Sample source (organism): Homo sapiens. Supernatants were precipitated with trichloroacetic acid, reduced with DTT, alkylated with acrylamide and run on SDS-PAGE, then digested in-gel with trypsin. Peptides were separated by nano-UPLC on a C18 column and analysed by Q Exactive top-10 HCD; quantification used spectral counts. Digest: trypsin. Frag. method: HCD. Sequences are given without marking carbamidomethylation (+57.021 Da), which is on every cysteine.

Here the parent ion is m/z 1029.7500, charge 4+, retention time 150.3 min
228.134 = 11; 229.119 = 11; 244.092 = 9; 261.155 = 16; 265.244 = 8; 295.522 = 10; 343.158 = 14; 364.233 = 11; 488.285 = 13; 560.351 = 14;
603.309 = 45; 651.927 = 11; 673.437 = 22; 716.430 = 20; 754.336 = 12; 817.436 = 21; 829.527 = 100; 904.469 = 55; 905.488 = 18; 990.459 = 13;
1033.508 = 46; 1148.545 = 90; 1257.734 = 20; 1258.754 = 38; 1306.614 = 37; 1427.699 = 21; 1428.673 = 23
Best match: GVPVLHLIPSPFPEVWHTMDDNEENLDESTIDNLNK with an M+1 precursor
Confidence: 90%
Peak identities: 228.134 internal NL, 229.119 internal EV, 244.092 internal NE, 261.155 y2, 343.158 internal NLD, 364.233 internal LHL, 488.285 y4, 560.351 internal PVLHL, 603.309 y5, 673.437 internal PVLHLI, 817.436 y7, 829.527 b8, 904.469 y8, 1033.508 y9, 1148.545 y10, 1257.734 b12, 1427.699 b25++